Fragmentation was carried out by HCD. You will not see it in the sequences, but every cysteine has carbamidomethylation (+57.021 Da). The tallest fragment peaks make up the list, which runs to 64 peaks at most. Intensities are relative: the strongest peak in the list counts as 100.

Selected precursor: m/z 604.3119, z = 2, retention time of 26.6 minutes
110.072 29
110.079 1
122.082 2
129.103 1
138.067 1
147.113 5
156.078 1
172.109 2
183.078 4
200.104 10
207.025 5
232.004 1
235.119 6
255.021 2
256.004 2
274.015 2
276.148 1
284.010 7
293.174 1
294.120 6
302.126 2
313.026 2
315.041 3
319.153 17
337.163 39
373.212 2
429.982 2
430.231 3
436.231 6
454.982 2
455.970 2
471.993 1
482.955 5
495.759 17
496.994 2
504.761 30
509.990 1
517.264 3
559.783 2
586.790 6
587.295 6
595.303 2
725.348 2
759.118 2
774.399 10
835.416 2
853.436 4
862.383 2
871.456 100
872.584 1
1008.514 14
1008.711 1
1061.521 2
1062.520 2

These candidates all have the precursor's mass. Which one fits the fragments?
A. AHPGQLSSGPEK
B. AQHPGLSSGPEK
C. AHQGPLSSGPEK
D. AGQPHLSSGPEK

Answer: B
Count the b and y ions that match: 6 for A, 12 for B, 9 for C and 6 for D.

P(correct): 99%
Matched peaks: 110.072 Imm-H, 129.103 y1-H2O, 147.113 y1, 172.109 a2, 183.078 b2-NH3, 200.104 b2, 235.119 internal HP, 319.153 b3-H2O, 337.163 b3, 373.212 y3, 430.231 y4, 436.231 y9++, 495.759 y10-H2O++, 504.761 y10++, 517.264 y5, 559.783 y11-H2O++, 587.295 b6-NH3, 595.303 precursor-H2O++, 774.399 y8, 835.416 b9, 871.456 y9, 1008.514 y10